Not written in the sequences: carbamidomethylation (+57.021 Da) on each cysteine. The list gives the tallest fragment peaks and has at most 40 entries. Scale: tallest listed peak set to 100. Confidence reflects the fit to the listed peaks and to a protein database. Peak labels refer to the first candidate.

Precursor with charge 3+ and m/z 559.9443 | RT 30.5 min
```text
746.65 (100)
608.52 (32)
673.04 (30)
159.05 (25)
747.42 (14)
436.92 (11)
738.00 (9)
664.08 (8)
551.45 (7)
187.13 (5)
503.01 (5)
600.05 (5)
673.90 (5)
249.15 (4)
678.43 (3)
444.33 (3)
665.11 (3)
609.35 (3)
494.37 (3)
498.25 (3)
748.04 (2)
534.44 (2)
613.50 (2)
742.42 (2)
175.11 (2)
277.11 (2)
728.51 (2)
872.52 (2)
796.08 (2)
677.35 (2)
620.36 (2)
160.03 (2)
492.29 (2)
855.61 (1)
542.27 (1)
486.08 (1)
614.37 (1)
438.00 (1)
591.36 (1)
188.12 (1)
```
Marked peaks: [(159.05, "a2"), (187.13, "b2"), (436.92, "y7 2+"), (444.33, "y3"), (494.37, "y8 2+"), (498.25, "y12 3+"), (608.52, "y10 2+"), (613.50, "y5-NH3"), (664.08, "y11-H2O 2+"), (673.04, "y11 2+"), (742.42, "y6-NH3"), (746.65, "y12 2+"), (872.52, "y7")]
Putative IDs:
  SVFENNDLEADRLR, 99%
Theoretical neutral mass: 1676.8118 Da; Intensity explained: 72%; Bonds covered: 6 of 13; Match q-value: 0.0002; Precursor neutral mass: 1676.811 Da; Residues the ladder does not order: S1-V2, L8-D11, R12-R14

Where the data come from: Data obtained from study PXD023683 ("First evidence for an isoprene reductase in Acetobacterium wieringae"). Digestion of the proteins employed trypsin. Acquisition details: instrument Orbitrap Fusion Lumos, fragmentation HCD. MS2 resolution: low (0.5 m/z tolerance).